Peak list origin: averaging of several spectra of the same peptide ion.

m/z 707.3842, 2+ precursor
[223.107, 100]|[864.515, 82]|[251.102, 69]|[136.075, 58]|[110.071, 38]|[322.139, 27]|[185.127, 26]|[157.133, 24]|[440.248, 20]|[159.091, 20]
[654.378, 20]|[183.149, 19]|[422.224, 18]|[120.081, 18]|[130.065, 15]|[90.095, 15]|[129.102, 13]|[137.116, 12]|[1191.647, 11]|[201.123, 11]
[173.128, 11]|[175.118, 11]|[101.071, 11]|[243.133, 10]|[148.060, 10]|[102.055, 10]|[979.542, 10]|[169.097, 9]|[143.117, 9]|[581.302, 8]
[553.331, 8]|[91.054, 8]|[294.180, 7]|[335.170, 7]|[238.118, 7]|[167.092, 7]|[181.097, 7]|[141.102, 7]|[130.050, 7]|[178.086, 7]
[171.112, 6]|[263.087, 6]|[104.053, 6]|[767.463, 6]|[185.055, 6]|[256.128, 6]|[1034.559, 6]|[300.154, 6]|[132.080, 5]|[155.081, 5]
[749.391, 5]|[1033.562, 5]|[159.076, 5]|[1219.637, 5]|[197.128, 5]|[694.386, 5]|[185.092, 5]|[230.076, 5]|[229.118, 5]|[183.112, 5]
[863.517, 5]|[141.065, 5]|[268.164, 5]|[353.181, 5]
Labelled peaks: 223.107: a2; 864.515: y8; 251.102: b2; 136.075: imm Y; 322.139: b3; 185.127: y1; 440.248: y4; 654.378: y6; 201.123: int ID-CO; 979.542: y9; 553.331: y5; 238.118: int PSA-H2O; 767.463: y7; 256.128: int PSA; 300.154: int AID; 159.076: int SA; 185.092: int PS; 229.118: int ID; 141.065: int SA-H2O
First choice: SYAIDPITLPSAR(+10.01)
Assignment confidence: confident
Bonds covered: 9 of 12; Species: Escherichia coli; Order taken from the database: S1-Y2, P10-A12

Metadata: The specimen is from Escherichia coli. The data were collected using HCD fragmentation.